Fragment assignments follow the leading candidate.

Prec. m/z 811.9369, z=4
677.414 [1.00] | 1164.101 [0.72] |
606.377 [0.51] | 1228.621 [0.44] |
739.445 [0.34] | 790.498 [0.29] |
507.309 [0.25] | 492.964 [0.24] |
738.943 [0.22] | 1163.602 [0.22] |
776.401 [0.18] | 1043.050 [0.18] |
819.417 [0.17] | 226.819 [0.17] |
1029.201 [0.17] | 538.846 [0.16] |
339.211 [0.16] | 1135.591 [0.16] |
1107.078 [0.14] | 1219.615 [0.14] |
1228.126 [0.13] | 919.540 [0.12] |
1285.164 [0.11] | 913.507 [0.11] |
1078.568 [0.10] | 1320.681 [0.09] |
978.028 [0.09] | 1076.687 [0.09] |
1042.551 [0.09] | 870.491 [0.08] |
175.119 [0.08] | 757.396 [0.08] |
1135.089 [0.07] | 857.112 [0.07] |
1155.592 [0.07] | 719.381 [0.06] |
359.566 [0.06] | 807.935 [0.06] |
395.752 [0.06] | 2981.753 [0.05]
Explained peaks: {"y1": 175.12, "y6^3": 359.57, "y10^3": 492.96, "b2": 507.31, "y6^2": 538.85, "b3": 606.38, "b4": 677.41, "y10^2": 738.94, "y10^2 iso1": 739.45, "b5": 790.50, "y13^2": 913.51, "b6": 919.54, "y14^2": 978.03, "y15^2": 1042.55, "y15^2 iso1": 1043.05, "y6": 1076.69, "y18^2": 1135.09, "y18^2 iso1": 1135.59, "y19^2": 1163.60, "y20-17^2": 1219.62, "y20^2": 1228.13}
Potential peptides: {"(+304.21)-TTVAIEGGGAEESFDATIDK(+304.21)EAIRR": "confident, 99%"}
Modifications: a TMTpro tag on the N-terminus and a TMTpro tag on K20; Theoretical neutral mass: 3243.7232 Da; Error: -1.5 ppm; Bond coverage: 12 of 24; Protein match: Hypothetical abductin-like protein (Bd0834, Q6MPL5); Protein positions: 591-615; Organism: Bdellovibrio bacteriovorus; Residues the ladder does not order: T1-T2, G8-A10, S13-D15, A16-D19, K20-R24

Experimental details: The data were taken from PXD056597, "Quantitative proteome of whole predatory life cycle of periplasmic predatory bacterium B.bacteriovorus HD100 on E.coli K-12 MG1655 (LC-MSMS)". Species sampled: Bdellovibrio bacteriovorus HD100. The sample: strain: HD100 and K-12 MG1655; material: cell pellet; genotype: wild type; medium: Ca/HEPES buffer. enzyme=trypsin. The instrument in this experiment was Orbitrap Fusion Lumos.